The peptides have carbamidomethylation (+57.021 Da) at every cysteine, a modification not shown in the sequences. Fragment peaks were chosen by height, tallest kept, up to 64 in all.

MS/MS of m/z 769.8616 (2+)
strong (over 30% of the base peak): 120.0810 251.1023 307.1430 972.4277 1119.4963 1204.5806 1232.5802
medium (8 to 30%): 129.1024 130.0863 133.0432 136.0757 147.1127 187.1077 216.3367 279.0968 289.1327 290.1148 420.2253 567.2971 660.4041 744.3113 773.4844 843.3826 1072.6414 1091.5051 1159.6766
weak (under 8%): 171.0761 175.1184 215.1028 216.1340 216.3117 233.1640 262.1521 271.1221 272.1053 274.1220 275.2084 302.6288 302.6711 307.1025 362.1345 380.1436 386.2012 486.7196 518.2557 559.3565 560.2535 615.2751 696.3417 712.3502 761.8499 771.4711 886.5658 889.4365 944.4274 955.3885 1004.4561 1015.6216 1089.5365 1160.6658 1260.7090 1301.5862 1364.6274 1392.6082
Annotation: 120.0810: imm F | 129.1024: y1-H2O | 130.0863: y1-NH3 | 133.0432: imm C(cam) | 147.1127: y1 | 187.1077: a2 | 215.1028: b2 | 274.1220: internal IC | 289.1327: y2-H2O | 290.1148: y2-NH3 | 307.1430: y2 | 420.2253: y3 | 486.7196: b8++ | 560.2535: b9++ | 567.2971: y4 | 615.2751: b5 | 696.3417: y5 | 712.3502: y11++ | 744.3113: b6 | 843.3826: b7 | 944.4274: a8 | 955.3885: b8-NH3 | 972.4277: b8 | 1091.5051: a9 | 1119.4963: b9 | 1204.5806: a10 | 1232.5802: b10 | 1392.6082: b11
Likeliest peptide: DVERDEVEFICK
Posterior probability: 0.99
Other candidates: none found
PTMs: only the fixed ones
Formula: C65H103N17O24S
Theoretical neutral mass: 1537.7083 Da
Precursor mass error: +0.3 ppm
Cleavages seen: 9 of 11
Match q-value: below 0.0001
Source protein: T-complex protein 1 subunit delta (EmuJ_000909400, A0A068YGI4)
Location: 316-327
Taxon: Echinococcus multilocularis
Observed mass: 1537.709 Da

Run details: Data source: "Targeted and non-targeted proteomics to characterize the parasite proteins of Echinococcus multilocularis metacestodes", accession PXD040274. The sample is from Echinococcus multilocularis. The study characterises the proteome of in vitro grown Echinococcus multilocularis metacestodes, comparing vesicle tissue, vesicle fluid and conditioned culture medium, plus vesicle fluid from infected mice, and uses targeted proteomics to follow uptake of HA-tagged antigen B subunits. Sample details: material: metacestode vesicle tissue; method: nanoLC C18, Q Exactive, data-dependent label-free. Protease for the digest: trypsin. Fragmentation used: HCD.